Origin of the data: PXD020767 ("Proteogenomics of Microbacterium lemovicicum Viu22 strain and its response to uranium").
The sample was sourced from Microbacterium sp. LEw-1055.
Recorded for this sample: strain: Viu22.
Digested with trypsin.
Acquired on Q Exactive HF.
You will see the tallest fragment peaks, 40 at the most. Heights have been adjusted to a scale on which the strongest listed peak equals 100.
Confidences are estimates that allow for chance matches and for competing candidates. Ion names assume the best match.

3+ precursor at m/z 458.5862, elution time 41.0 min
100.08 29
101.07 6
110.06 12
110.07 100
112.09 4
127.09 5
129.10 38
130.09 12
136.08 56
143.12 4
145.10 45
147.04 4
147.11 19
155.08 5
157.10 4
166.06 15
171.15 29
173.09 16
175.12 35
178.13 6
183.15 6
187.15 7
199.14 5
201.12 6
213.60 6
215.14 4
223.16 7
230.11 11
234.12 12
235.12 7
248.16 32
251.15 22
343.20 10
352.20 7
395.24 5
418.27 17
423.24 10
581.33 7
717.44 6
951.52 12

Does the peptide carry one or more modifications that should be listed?
None to report.

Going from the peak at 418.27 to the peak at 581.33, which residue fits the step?
Gap: 163.06 | Match: tyrosine (Y) | Residue mass: 163.06

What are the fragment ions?
147.11 → y1
248.16 → y2
418.27 → y4
581.33 → y5
951.52 → y9
173.09 → b2
423.24 → b4
129.10 → y1-H2O
130.09 → y1-NH3
201.12 → y4-NH3^2+
155.08 → b2-H2O
145.10 → a2
395.24 → a4
187.15 → internal TL-CO
215.14 → internal TL
223.16 → internal LH-CO
235.12 → internal HP
251.15 → internal LH
352.20 → internal TLH
110.07 → imm(H)
136.08 → imm(Y)

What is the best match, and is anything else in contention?
ATLHPSSVYGITK (confidence 0.99)

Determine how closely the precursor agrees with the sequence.
The calculated m/z is 458.5856, so the error is +1.2 ppm.

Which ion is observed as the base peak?
m/z 110.07 is due to imm(H), that is, the immonium ion of histidine.